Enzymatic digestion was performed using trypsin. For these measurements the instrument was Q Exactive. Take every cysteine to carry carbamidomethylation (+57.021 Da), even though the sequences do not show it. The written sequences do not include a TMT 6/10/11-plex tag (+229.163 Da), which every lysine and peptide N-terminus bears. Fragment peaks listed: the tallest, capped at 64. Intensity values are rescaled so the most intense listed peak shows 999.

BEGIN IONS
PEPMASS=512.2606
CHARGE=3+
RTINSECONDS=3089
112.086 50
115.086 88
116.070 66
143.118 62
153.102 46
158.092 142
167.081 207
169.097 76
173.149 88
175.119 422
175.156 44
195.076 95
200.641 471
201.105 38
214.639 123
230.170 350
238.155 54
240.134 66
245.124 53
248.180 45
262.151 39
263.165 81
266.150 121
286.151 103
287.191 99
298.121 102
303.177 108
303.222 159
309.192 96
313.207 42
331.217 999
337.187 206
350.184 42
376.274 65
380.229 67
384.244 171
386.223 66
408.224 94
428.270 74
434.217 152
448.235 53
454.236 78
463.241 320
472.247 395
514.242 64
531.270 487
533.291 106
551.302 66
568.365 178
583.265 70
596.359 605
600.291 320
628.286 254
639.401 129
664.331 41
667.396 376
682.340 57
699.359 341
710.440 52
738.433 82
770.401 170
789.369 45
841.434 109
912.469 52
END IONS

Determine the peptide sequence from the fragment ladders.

Neutral precursor mass: 1533.760 Da, from m/z 512.2606 at charge 3+.

Take water plus a proton (19.018) as the start and read the y series from the C-terminus:
y1 175.119: +156.101 = R
y2 303.177: +128.058 = Q
y3 434.217: +131.040 = M
y4 531.270: +97.053 = P
Subtract the last y ion from the whole peptide (MH+): 1003.50 = an unassigned stretch

b ions in order from the N-terminus, measured from a proton (1.007):
b1 331.217: +330.210 = T with the terminal +229.16
b2 428.270: +97.053 = P
b4 596.359: +168.089 = a gap, perhaps A + P
b5 667.396: +71.037 = A
b6 738.433: +71.037 = A

From b 738.433, y 531.270 and the neutral mass: 266.07 = an unassigned stretch

These steps get as far as TP<gap 168.089>AA<gap 266.07>PMQR, leaving the gaps open.

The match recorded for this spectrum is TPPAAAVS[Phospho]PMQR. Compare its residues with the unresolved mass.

PA accounts for the 168.089 gap (calc. 168.090).
VS[Phospho] accounts for the 266.07 gap (calc. 266.067).
Total: 1533.758 Da calculated, 1533.760 Da from the precursor.

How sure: firm, 99%
Fragment assignments: 112.086: imm(R-NH3); 158.092: y1-NH3+; 169.097: int PA; 175.119: y1+; 230.170: cleaved tag; 240.134: int PAA; 266.150: int PPA; 286.151: y2-NH3+; 303.177: y2+; 303.222: a1+; 331.217: b1+; 337.187: int PPAA; 350.184: y6-H3PO4++; 408.224: int PPAAA; 428.270: b2+; 434.217: y3+; 514.242: y4-NH3+; 531.270: y4+; 568.365: a4+; 596.359: b4+; 600.291: y5-H3PO4+; 639.401: a5+; 667.396: b5+; 699.359: y6-H3PO4+; 710.440: a6+; 738.433: b6+; 770.401: y7-H3PO4+; 841.434: y8-H3PO4+; 912.469: y9-H3PO4+